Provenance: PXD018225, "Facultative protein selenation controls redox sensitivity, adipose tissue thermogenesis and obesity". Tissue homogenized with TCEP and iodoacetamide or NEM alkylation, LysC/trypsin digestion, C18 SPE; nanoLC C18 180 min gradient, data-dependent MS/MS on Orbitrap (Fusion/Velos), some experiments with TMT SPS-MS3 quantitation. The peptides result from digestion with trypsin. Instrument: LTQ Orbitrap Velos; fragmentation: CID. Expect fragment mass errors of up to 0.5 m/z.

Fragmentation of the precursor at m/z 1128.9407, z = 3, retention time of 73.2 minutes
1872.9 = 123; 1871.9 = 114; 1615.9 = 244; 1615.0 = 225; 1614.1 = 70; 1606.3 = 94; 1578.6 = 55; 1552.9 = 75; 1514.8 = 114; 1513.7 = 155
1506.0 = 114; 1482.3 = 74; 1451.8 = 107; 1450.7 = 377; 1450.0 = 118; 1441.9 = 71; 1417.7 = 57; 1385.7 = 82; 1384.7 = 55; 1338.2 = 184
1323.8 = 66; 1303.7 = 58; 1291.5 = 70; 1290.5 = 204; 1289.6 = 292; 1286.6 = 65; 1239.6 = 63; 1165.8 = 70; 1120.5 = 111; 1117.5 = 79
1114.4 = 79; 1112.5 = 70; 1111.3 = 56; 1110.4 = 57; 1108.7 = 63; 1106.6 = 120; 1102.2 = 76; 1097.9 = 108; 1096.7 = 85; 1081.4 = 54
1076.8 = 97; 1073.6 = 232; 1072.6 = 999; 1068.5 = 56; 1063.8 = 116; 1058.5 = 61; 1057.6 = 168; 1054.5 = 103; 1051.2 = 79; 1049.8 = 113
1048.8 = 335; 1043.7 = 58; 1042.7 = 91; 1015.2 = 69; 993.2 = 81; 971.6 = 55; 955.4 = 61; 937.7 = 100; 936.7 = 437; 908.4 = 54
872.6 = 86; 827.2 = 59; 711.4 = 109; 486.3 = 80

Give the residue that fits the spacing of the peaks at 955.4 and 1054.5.
That is a gap of 99.1, so it matches valine (V) (residue mass 99.1).

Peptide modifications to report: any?
Yes. To report: a TMT 6/10/11-plex tag on the N-terminus and a TMT 6/10/11-plex tag on K14.

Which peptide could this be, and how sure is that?
1. (tmt)-QQPQPFVQSMLPQK(tmt)PHFGAVEETFR, 0.99

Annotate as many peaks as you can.
486.3: b2
711.4: b4
908.4: y8
936.7: y14^2+
955.4: b6
993.2: y15^2+
1048.8: b14^2+
1054.5: b7
1102.2: y17^2+
1165.8: b16^2+
1239.6: b17^2+
1289.6: y11
1290.5: y11 M+1
1338.2: y21^2+
1417.7: b21^2+
1450.7: y23^2+
1513.7: b11
1514.8: b11 M+1
1606.3: b24^2+
1871.9: y14
1872.9: y14 M+1